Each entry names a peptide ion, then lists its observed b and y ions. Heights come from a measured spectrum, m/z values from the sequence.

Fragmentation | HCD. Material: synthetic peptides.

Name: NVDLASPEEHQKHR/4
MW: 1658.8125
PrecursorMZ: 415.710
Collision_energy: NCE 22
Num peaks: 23
175.12 4 y1+
214.12 10 b2+
235.80 1 y5+++
312.18 3 y2+
329.15 8 b3+
353.20 1 y5++
354.18 57 y8+++
383.19 17 y9+++
406.87 2 y10+++
417.72 6 y6++
442.23 11 b4+
444.57 3 y11+++
482.24 11 y7++
482.91 5 y12+++
513.27 18 b5+
530.77 100 y8++
568.33 1 y4+
574.28 48 y9++
600.30 3 b6+
609.80 51 y10++
666.34 3 y11++
705.39 1 y5+
723.86 1 y12++

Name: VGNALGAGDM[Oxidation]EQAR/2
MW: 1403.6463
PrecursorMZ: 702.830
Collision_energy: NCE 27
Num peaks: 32
157.10 3 b2+
175.12 5 y1+
246.16 5 y2+
271.14 28 b3+
342.18 45 b4+
374.21 4 y3+
411.67 1 y7++
447.19 1 y8++
455.26 24 b5+
475.70 3 y9++
503.26 3 y4+
512.28 3 b6+
532.25 8 y10++
567.76 4 y11++
583.32 3 b7+
624.79 3 y12++
640.34 2 b8+
650.29 7 y5+
653.30 3 y13++
755.37 1 b9+
765.32 5 y6+
822.34 37 y7+
893.38 19 y8+
902.40 1 b10+
950.40 100 y9+
1031.45 1 b11+
1063.48 28 y10+
1134.52 5 y11+
1159.50 1 b12+
1230.54 1 b13+
1248.56 1 y12+
1305.59 1 y13+

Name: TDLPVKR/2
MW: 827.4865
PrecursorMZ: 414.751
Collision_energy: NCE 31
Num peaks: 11
175.12 20 y1+
217.08 42 b2+
250.17 25 y4++
303.21 3 y2+
306.71 29 y5++
330.17 5 b3+
364.23 3 y6++
402.28 7 y3+
499.34 100 y4+
612.42 18 y5+
727.45 7 y6+

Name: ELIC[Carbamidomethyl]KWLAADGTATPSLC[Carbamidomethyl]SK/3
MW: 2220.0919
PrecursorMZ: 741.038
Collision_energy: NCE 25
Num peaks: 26
147.11 10 y1+
234.14 5 y2+
243.13 29 b2+
346.18 26 y6++
356.22 6 b3+
394.18 10 y3+
396.70 8 y7++
543.29 3 b9++
594.29 9 y5+
629.32 5 b11++
679.84 5 b12++
691.34 100 y6+
792.39 47 y7+
830.42 9 b6+
863.43 35 y8+
933.45 11 y17++
943.51 12 b7+
964.48 8 y9+
989.99 9 y18++
994.48 5 b18++
1014.54 9 b8+
1021.50 13 y10+
1085.58 6 b9+
1136.53 8 y11+
1207.56 6 y12+
1278.60 4 y13+

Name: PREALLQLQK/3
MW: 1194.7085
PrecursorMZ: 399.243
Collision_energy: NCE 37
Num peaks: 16
127.58 1 b2++
147.11 24 y1+
192.11 9 b3++
194.63 1 y3++
227.62 14 b4++
254.16 29 b2+
275.17 16 y2+
284.17 1 b5++
383.20 37 b3+
388.26 20 y3+
454.24 100 b4+
516.31 10 y4+
567.32 96 b5+
629.40 6 y5+
680.41 13 b6+
808.47 5 b7+

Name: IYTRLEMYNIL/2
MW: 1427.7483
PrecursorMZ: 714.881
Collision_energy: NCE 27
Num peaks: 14
132.10 6 y1+
245.19 14 y2+
277.15 6 b2+
359.23 7 y3+
534.30 3 b4+
535.77 6 b8++
592.79 31 b9++
649.33 19 b10++
776.43 16 b6+
907.47 25 b7+
1070.53 30 b8+
1152.61 6 y9+
1184.58 100 b9+
1297.66 7 b10+

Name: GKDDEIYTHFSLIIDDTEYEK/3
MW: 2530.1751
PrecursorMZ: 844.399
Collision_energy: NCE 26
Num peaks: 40
147.11 13 y1+
186.12 36 b2+
276.16 8 y2+
301.15 7 b3+
416.18 13 b4+
439.22 15 y3+
506.73 3 y8++
530.24 43 b9++
545.22 9 b5+
563.27 2 y9++
568.26 7 y4+
603.77 41 b10++
647.29 53 b11++
658.30 14 b6+
669.31 17 y5+
703.83 68 b12++
760.38 95 b13++
784.34 24 y6+
805.39 16 y13++
816.92 41 b14++
821.37 11 b7+
855.91 11 y14++
874.43 15 b15++
899.36 61 y7+
922.42 11 b8+
931.94 11 b16++
937.45 28 y15++
993.99 14 y16++
1012.45 100 y8+
1046.99 9 b18++
1058.51 14 y17++
1059.47 13 b9+
1116.02 12 y18++
1125.53 57 y9+
1128.52 3 b19++
1173.54 57 y19++
1193.04 7 b20++
1238.62 19 y10+
1325.65 33 y11+
1472.72 12 y12+

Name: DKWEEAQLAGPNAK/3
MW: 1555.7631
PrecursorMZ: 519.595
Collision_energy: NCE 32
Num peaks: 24
147.11 3 y1+
215.13 4 y4++
218.15 6 y2+
243.64 3 y5++
244.13 6 b2+
279.16 4 y6++
280.13 1 b4++
332.19 3 y3+
335.70 2 y7++
344.65 4 b5++
380.17 7 b6++
429.25 25 y4+
430.21 3 b3+
444.20 5 b7++
486.27 78 y5+
500.74 2 b8++
557.30 100 y6+
559.25 10 b4+
670.39 43 y7+
688.29 21 b5+
759.33 19 b6+
887.39 27 b7+
998.53 1 y10+
1000.47 4 b8+

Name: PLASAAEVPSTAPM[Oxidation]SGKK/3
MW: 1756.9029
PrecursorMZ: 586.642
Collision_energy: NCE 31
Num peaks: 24
147.11 22 y1+
211.14 19 b2+
282.18 19 b3+
332.18 9 y6++
367.70 4 y7++
369.21 9 b4+
419.26 2 y4+
440.25 11 b5+
461.74 2 y9++
510.26 100 y10++
511.29 25 b6+
559.80 5 y11++
640.33 71 b7+
663.35 41 y6+
734.39 10 y7+
738.87 3 y15++
739.40 31 b8+
774.39 13 y16++
830.93 5 y17++
835.43 15 y8+
836.45 5 b9+
922.47 22 y9+
923.48 9 b10+
1019.52 56 y10+

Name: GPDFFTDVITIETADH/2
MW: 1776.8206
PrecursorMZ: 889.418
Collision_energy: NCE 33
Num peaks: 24
155.08 17 b2+
156.08 33 y1+
270.11 100 b3+
271.10 28 y2+
342.14 18 y3+
417.18 31 b4+
443.19 33 y4+
564.25 11 b5+
572.23 33 y5+
665.29 5 b6+
685.32 17 y6+
780.32 6 b7+
786.36 37 y7+
879.39 5 b8+
899.45 31 y8+
992.47 2 b9+
998.52 12 y9+
1093.52 1 b10+
1113.54 17 y10+
1206.60 1 b11+
1214.59 29 y11+
1361.66 16 y12+
1508.73 3 y13+
1623.75 2 y14+

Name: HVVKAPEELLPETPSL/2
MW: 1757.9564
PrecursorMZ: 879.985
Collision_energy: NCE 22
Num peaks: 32
110.07 1 imm. H
219.13 1 y2+
237.13 10 b2+
316.19 46 y3+
336.20 4 b3+
417.23 9 y4+
464.30 4 b4+
535.34 6 b5+
546.28 1 y5+
558.82 5 b10++
607.35 2 b11++
643.33 100 y6+
671.87 4 b12++
722.40 43 b13++
756.41 10 y7+
761.43 2 b7+
761.92 2 y14++
770.92 2 b14++
811.46 1 y15++
814.44 9 b15++
869.50 2 y8+
890.47 2 b8+
998.54 1 y9+
1003.56 9 b9+
1116.64 86 b10+
1213.69 1 b11+
1224.64 3 y11+
1295.67 2 y12+
1342.74 6 b12+
1423.77 1 y13+
1443.78 20 b13+
1522.84 5 y14+

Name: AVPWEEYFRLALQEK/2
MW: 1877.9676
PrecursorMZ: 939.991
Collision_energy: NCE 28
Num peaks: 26
147.11 2 y1+
171.11 3 b2+
268.17 1 b3+
276.16 5 y2+
404.21 3 y3+
517.30 3 y4+
588.34 2 y5+
648.85 1 y10++
701.42 1 y6+
713.37 1 y11++
802.42 1 b13++
806.41 1 y12++
854.94 100 y13++
857.52 1 y7+
904.47 2 y14++
1004.59 2 y8+
1167.65 3 y9+
1178.56 1 b9+
1296.69 4 y10+
1362.68 2 b11+
1425.74 4 y11+
1475.77 2 b12+
1603.83 2 b13+
1611.82 2 y12+
1708.87 4 y13+
1732.87 1 b14+

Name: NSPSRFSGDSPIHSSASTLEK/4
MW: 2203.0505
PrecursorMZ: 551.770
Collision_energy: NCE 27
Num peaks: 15
147.11 4 y1+
202.08 17 b2+
276.16 1 y2+
480.24 5 y9++
585.31 4 y11++
606.97 1 y17+++
628.83 9 y12++
635.98 5 y18+++
668.33 100 y19+++
686.34 2 y13++
697.34 3 y20+++
714.85 7 y14++
735.39 3 y7+
758.37 1 y15++
822.42 4 y8+